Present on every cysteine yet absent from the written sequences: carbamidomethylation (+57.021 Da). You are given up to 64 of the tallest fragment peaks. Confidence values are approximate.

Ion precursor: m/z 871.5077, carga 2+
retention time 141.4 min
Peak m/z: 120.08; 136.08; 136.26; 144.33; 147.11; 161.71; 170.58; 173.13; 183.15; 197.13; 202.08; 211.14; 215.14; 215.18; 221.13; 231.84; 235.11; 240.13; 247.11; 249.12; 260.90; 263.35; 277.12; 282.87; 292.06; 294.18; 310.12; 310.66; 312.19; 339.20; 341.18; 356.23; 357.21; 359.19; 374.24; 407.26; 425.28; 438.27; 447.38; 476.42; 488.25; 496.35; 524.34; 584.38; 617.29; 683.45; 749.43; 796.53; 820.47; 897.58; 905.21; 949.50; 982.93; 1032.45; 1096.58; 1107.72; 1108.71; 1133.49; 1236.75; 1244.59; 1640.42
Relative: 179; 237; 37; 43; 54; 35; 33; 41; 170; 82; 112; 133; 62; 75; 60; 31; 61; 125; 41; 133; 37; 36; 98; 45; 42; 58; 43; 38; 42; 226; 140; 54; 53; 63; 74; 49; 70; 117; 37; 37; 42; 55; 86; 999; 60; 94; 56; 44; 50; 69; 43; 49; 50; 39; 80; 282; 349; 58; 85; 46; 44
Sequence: GSLTFEPLTLVPIQVK
Match confidence: 99%
Formula: C82H136N18O23; Mass error: -1.0 ppm; Explained intensity: 71%; Measured neutral mass: 1741.001 Da
Assigned peaks: Imm-F = 120.08, y1 = 147.11, internal-PL-28 = 183.15, internal-VP = 197.13, internal-PL = 211.14, internal-LT = 215.14, internal-TF-28 = 221.13, b3-18 = 240.13, internal-TF = 249.12, internal-FE = 277.12, internal-PLT-18 = 294.18, internal-PLT = 312.19, internal-PIQ = 339.20, b4-18 = 341.18, y3-18 = 356.23, y3-17 = 357.21, b4 = 359.19, y3 = 374.24, internal-PLTL = 425.28, internal-VPIQ = 438.27, b5-18 = 488.25, internal-PLTLV = 524.34, y5 = 584.38, b6-18 = 617.29, y6 = 683.45, y7 = 796.53, y8 = 897.58, y10 = 1107.72, y10 13C = 1108.71, y11 = 1236.75

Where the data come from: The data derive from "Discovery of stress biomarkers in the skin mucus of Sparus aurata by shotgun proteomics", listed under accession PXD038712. Species sampled: Sparus aurata. Conditions of this sample: material: skin mucus; treatment: hypoxia. Protease: trypsin. For these measurements the instrument was Q Exactive.